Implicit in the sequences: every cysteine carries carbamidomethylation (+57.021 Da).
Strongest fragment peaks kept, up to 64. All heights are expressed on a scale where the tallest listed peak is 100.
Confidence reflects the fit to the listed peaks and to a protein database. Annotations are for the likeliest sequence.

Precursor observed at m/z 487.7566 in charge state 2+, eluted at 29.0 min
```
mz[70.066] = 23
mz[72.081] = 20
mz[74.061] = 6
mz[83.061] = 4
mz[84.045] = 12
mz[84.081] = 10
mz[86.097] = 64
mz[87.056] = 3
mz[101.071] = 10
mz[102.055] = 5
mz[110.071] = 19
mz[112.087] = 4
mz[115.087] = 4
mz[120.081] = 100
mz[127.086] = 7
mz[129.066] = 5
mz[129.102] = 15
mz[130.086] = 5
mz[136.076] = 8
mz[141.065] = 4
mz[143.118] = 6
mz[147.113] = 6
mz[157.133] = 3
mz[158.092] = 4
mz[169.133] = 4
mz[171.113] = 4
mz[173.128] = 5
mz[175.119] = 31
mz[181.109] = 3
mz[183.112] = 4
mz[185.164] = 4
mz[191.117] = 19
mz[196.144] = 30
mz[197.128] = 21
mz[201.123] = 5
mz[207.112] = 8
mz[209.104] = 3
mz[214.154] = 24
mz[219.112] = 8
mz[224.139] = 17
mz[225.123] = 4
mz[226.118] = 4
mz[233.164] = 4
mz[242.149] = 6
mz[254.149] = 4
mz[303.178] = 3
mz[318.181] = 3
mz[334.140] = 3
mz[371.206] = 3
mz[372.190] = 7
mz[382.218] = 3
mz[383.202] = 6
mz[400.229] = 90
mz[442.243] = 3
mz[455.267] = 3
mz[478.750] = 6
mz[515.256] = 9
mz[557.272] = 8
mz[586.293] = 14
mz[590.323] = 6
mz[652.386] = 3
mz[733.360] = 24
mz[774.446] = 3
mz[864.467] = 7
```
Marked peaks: 175.119 is y1 | 303.178 is y2 | 400.229 is y3 | 515.256 is y4 | 586.293 is y5 | 733.360 is y6 | 242.149 is b2 | 158.092 is y1-NH3 | 382.218 is y3-H2O | 383.202 is y3-NH3 | 224.139 is b2-H2O | 225.123 is b2-NH3 | 371.206 is b3-H2O | 372.190 is b3-NH3 | 442.243 is b4-H2O | 557.272 is b5-H2O | 101.071 is a1 | 214.154 is a2 | 478.750 is p-H2O++ | 191.117 is internal FA-CO | 219.112 is internal FA | 226.118 is internal PQ | 334.140 is internal FAD | 70.066 is imm(P) | 84.045 is imm(Q-NH3) | 86.097 is imm(L/I) | 112.087 is imm(R-NH3) | 120.081 is imm(F)
Interpretation: QLFADPQR
Confidence in the match: 0.99
Mods: none | Formula: C43H67N13O13 | Calculated mass: 973.4981 Da | Matched intensity: 67% | Bond coverage: 6 of 7 | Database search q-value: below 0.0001 | Source protein: Strictosidine synthase conserved region domain-containing protein (PHATRDRAFT_44479, B7FU94) | Residues: 39-46 | Taxon: Phaeodactylum tricornutum | Neutral mass: 973.499 Da | Order not shown by the fragments: Q1-L2

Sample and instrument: The sample under study is from Phaeodactylum tricornutum. Experimental condition: material: cells. The digesting enzyme was trypsin. The mass spectrometer was Q Exactive Plus.